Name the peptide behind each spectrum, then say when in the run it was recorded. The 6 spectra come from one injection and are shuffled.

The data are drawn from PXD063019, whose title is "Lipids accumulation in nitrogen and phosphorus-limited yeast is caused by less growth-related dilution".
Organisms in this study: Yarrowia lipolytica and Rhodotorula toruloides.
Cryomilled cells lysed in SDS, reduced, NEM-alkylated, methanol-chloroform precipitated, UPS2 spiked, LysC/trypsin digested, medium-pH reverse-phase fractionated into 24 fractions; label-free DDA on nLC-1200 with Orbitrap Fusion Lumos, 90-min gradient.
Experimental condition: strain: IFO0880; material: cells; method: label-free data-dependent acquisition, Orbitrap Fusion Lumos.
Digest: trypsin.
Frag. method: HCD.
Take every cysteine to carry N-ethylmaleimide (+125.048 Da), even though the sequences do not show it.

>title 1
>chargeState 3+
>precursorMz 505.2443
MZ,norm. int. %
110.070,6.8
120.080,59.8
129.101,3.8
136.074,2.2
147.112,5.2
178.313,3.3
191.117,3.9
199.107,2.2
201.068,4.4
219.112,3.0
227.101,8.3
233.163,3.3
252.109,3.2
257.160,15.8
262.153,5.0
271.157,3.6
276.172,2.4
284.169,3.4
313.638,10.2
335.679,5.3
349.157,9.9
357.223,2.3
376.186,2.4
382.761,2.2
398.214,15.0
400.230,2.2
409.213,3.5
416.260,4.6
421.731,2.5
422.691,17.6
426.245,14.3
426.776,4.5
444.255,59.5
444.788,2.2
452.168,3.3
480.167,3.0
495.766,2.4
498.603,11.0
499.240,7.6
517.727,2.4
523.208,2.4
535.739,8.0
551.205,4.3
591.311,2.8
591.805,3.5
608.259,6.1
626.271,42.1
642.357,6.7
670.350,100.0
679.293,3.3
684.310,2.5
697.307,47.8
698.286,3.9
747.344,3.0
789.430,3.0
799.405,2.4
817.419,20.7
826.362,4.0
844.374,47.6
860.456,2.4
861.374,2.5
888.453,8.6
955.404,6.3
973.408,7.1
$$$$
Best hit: RVTSPEFACGGHK (prob. 0.99)
Ions assigned: 670.350 is b6, 120.080 is b2-NH3^2+, 444.255 is b4, 697.307 is y6, 844.374 is y7, 626.271 is y5, 817.419 is b7, 422.691 is y7^2+, 398.214 is y4, 426.245 is b4-H2O, 313.638 is y5^2+, 349.157 is y6^2+, 888.453 is b8, 227.101 is internal PE, 535.739 is y9^2+, 499.240 is prec-H2O^3+, 973.408 is y8, 110.070 is imm. H, 642.357 is a6, 955.404 is y8-H2O, 335.679 is b6^2+, 147.112 is y1, 262.153 is b5-H2O^2+, 416.260 is a4, 191.117 is internal FA-CO, 129.101 is y1-H2O, 271.157 is b5^2+, 409.213 is b7^2+, 284.169 is y2, 252.109 is internal GGH, 480.167 is internal CGGH, 219.112 is internal FA, 684.310 is b12^2+, 860.456 is a8, 799.405 is b7-H2O, 357.223 is b3, 199.107 is internal PE-CO
RT: 32.8 min

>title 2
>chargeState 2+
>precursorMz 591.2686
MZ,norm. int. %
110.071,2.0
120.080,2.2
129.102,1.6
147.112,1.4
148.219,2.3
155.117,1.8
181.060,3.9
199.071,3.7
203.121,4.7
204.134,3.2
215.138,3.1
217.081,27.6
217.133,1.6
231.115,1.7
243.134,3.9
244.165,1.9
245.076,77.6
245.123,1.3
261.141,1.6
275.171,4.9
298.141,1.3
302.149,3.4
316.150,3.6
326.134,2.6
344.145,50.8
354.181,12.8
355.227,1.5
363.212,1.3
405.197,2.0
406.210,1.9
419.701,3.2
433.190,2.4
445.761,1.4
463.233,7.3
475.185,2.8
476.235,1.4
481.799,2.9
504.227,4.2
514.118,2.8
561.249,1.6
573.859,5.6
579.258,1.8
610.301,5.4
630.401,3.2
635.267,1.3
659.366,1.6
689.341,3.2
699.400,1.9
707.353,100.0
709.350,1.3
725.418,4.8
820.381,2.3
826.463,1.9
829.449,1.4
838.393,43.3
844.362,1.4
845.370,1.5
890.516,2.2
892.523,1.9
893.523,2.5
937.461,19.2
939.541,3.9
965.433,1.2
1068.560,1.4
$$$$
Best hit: DEVMPFGMAGK (prob. 0.99)
Ions assigned: 707.353 is y7, 245.076 is b2, 344.145 is b3, 838.393 is y8, 217.081 is a2, 937.461 is y9, 354.181 is y7^2+, 463.233 is y5, 610.301 is y6, 275.171 is y3, 203.121 is internal VM-CO, 504.227 is internal PFGMA, 316.150 is a3, 302.149 is internal PFG, 204.134 is y2, 419.701 is y8^2+, 475.185 is b4, 326.134 is b3-H2O, 433.190 is internal MPFG, 120.080 is imm. F, 406.210 is y4, 231.115 is internal VM, 129.102 is y1-H2O, 561.249 is internal PFGMAG, 147.112 is y1
RT: 61.8 min

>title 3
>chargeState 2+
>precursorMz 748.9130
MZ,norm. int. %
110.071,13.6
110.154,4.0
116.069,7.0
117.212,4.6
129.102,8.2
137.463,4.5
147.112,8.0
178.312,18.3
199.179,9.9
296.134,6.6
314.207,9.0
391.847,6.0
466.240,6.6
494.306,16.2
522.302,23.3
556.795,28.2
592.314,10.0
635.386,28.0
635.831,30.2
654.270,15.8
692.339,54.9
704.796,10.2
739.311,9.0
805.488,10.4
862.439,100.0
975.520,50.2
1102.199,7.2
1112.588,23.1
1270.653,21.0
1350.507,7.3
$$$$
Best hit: LISAHLGIPEQYR (prob. 0.99)
Ions assigned: 862.439 is y7, 692.339 is y5, 975.520 is y8, 635.831 is y11^2+, 556.795 is y9^2+, 635.386 is b6, 522.302 is b5, 1112.588 is y9, 1270.653 is y11, 494.306 is a5, 110.071 is imm. H, 805.488 is b8, 592.314 is y10^2+, 199.179 is a2, 314.207 is b3, 296.134 is internal SAH, 466.240 is y3
RT: 54.9 min

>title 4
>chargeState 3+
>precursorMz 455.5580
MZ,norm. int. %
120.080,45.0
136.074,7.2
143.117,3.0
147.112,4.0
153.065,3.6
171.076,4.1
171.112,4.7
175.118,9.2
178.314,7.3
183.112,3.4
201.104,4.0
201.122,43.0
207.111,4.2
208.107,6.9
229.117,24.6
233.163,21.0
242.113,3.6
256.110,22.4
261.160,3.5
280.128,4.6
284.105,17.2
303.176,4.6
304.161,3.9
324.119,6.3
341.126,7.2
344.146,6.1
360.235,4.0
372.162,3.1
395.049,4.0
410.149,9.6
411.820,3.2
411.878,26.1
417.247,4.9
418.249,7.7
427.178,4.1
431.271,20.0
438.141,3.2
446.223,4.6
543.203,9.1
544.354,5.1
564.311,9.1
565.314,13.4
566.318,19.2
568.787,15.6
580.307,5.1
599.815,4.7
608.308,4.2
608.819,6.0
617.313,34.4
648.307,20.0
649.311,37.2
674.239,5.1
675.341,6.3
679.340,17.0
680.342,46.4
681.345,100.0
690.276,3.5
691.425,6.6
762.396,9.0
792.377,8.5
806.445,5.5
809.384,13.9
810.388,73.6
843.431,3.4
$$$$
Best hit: MPGSDADFLAGRK (prob. 0.99)
Ions assigned: 120.080 is imm. F, 617.313 is y12^2+, 411.878 is y12^3+, 431.271 is y4, 568.787 is y11^2+, 691.425 is y6, 806.445 is y7, 674.239 is b7, 544.354 is y5, 608.308 is y12-H2O^2+, 147.112 is y1, 360.235 is y3, 201.104 is a2
RT: 43.7 min

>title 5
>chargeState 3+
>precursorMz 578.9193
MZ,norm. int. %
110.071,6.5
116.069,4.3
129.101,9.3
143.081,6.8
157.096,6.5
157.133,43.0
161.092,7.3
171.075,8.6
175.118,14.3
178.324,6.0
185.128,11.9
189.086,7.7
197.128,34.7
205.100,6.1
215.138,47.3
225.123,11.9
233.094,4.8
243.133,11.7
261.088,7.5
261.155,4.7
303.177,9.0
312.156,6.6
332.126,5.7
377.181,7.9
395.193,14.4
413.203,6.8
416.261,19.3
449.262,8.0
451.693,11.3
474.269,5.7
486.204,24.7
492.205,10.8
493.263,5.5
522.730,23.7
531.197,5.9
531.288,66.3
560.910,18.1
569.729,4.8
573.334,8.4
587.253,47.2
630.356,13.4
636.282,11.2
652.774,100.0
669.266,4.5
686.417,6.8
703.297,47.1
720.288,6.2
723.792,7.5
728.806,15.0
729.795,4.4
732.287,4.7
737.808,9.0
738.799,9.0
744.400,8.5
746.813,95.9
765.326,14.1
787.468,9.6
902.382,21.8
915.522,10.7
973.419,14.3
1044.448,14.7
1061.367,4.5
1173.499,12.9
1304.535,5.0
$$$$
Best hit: ELSTMEAAHEFCNK (prob. 0.99)
Ions assigned: 652.774 is y10^2+, 746.813 is y12^2+, 215.138 is a2, 587.253 is y9^2+, 703.297 is y11^2+, 522.730 is y8^2+, 902.382 is y6, 1044.448 is y8, 973.419 is y7, 765.326 is y5, 1173.499 is y9, 225.123 is b2-H2O, 243.133 is b2, 451.693 is y6^2+, 636.282 is y4, 129.101 is y1-H2O, 737.808 is b12^2+, 171.075 is internal ST-H2O, 189.086 is internal ST, 261.088 is internal ME, 161.092 is internal ST-CO, 143.081 is internal AA, 413.203 is b4-H2O, 312.156 is b3-H2O, 110.071 is imm. H, 205.100 is internal TM-CO, 332.126 is internal MEA, 1304.535 is y10, 233.094 is internal TM, 261.155 is y2
RT: 54.8 min

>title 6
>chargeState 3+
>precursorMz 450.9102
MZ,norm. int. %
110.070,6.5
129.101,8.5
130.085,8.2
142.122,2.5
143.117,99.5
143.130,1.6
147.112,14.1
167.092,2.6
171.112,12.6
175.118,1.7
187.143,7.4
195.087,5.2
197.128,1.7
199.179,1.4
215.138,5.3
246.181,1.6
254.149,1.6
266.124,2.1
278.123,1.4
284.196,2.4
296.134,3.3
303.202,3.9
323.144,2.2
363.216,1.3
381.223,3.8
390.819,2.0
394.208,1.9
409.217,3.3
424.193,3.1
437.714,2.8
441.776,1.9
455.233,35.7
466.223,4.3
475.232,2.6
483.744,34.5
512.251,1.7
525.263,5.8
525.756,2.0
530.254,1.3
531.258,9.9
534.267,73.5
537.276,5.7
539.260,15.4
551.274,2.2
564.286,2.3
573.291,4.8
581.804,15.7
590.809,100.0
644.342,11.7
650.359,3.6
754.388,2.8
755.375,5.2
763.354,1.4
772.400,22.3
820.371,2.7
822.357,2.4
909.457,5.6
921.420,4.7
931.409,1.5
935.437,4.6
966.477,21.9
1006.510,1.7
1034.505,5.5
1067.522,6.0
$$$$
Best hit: GILTGHQICGVK (prob. 0.99)
Ions assigned: 590.809 is y10^2+, 143.117 is a2, 534.267 is y9^2+, 455.233 is y7^2+, 483.744 is y8^2+, 772.400 is y6, 966.477 is y8, 581.804 is y10-H2O^2+, 147.112 is y1, 171.112 is b2, 644.342 is y5, 531.258 is y4, 129.101 is y1-H2O, 130.085 is y1-NH3, 187.143 is internal LT-CO, 110.070 is imm. H, 1067.522 is y9, 525.263 is y9-H2O^2+, 909.457 is y7, 215.138 is internal LT, 195.087 is internal GH, 755.375 is y6-NH3, 303.202 is y3, 296.134 is internal TGH, 409.217 is internal LTGH, 424.193 is internal TGHQ, 475.232 is y8-NH3^2+, 167.092 is internal GH-CO, 284.196 is b3, 323.144 is internal GHQ, 266.124 is internal HQ, 525.756 is y9-NH3^2+, 394.208 is y10^3+, 197.128 is internal LT-H2O, 246.181 is y2, 278.123 is internal TGH-H2O
RT: 51.3 min